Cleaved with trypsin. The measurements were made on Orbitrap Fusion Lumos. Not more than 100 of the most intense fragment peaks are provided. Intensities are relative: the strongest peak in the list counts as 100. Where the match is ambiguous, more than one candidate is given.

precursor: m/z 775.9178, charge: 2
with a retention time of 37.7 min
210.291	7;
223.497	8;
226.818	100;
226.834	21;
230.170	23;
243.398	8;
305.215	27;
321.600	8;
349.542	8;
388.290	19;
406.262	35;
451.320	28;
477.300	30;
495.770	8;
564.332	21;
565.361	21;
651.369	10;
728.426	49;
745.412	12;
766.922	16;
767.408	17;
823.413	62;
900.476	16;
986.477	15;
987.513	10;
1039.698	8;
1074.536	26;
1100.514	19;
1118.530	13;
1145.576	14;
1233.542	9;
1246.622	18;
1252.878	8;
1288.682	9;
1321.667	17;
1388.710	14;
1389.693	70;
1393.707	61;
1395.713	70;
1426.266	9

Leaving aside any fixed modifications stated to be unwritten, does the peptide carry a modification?
Yes (a TMTpro tag on the N-terminus and a TMTpro tag on K9).

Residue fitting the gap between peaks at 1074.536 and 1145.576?
gap=71.040; residue=alanine (A); residue mass=71.037

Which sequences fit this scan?
#1 (+304.21)-TASSGDYNK(+304.21) [0.99]

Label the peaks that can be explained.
{"intact tag": 305.215, "b1": 406.262, "y1": 451.320, "b2": 477.300, "b3": 564.332, "y2": 565.361, "b4": 651.369, "y3": 728.426, "precursor-18(2+)": 766.922, "precursor-17(2+)": 767.408, "b6": 823.413, "y5": 900.476, "b7": 986.477, "y6": 987.513, "y7": 1074.536, "b8": 1100.514, "y8": 1145.576}

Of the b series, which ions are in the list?
b1, b2, b3, b4, b6, b7 and b8.